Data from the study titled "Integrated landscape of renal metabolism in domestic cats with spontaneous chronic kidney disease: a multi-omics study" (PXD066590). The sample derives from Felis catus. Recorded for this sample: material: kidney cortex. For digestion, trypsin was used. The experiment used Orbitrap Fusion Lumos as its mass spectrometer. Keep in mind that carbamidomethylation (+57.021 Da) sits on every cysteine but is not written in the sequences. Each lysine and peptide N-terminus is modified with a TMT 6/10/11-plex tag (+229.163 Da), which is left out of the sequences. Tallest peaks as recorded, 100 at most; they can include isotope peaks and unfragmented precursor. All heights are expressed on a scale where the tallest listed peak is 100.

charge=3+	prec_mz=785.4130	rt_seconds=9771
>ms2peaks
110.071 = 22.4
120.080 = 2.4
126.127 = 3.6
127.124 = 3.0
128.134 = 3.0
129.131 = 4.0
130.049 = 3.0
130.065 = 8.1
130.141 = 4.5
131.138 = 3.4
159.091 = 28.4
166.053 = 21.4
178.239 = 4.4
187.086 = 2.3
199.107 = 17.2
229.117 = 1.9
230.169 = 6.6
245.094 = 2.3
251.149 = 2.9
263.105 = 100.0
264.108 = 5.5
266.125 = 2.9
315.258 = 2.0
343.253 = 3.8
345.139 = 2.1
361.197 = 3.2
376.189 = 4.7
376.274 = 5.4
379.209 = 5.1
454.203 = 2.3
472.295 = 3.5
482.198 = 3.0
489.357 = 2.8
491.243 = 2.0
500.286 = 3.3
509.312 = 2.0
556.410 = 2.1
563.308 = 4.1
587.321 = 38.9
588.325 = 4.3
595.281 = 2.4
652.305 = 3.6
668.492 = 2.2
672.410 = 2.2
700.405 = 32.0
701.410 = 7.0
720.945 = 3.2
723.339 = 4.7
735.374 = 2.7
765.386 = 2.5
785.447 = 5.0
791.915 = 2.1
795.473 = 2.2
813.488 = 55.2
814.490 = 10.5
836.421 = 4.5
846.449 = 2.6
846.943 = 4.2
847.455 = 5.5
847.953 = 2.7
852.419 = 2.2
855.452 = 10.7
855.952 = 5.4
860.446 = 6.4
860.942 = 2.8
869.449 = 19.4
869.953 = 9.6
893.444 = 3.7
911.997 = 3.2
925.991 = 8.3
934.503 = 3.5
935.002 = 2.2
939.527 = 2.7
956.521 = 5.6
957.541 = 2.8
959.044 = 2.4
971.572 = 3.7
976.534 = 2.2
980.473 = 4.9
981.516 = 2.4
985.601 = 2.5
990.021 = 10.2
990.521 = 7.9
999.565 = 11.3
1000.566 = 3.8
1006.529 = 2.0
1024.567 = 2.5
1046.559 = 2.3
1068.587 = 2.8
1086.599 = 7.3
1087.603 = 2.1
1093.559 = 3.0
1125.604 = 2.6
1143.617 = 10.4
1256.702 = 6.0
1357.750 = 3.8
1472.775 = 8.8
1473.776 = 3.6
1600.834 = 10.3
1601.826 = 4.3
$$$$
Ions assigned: 110.071 (imm H), 126.127 (reporter ion), 127.124 (reporter ion), 128.134 (reporter ion), 129.131 (reporter ion), 130.141 (reporter ion), 131.138 (reporter ion), 159.091 (imm W), 166.053 (y1), 199.107 (y2-CH4SO), 229.117 (int. DI), 230.169 (whole tag), 245.094 (y2-H2O), 251.149 (int. HI), 263.105 (y2), 264.108 (y2 isotope), 266.125 (int. QH), 315.258 (a1), 343.253 (b1), 345.139 (int. TDQ), 376.189 (y3), 379.209 (int. QHI), 472.295 (b2), 482.198 (int. TDQH), 500.286 (int. ILWS), 587.321 (b3), 588.325 (b3 isotope), 672.410 (a4), 700.405 (b4), 701.410 (b4 isotope), 795.473 (b5-H2O), 813.488 (b5), 814.490 (b5 isotope), 860.446 (b13-H2O++), 860.942 (b13-H2O++ isotope), 869.449 (b13++), 869.953 (b13++ isotope), 925.991 (b14++), 971.572 (a6), 981.516 (b15-NH3++), 990.021 (b15++), 990.521 (b15++ isotope), 999.565 (b6), 1000.566 (b6 isotope), 1046.559 (b16++), 1068.587 (b7-H2O), 1086.599 (b7), 1087.603 (b7 isotope), 1125.604 (b8-H2O), 1143.617 (b8), 1256.702 (b9), 1357.750 (b10), 1472.775 (b11), 1473.776 (b11 isotope), 1600.834 (b12), 1601.826 (b12 isotope)
Candidate peptides:
  LEDILWSGLTDQHIQLPM[+15.9949] [99%]
PTMs: oxidation on M18; Calculated mass: 2353.2191 Da; Precursor mass error: -0.8 ppm; Organism: Felis catus; Peptide ends: one end was not made by the enzyme; Residues the ladder does not order: none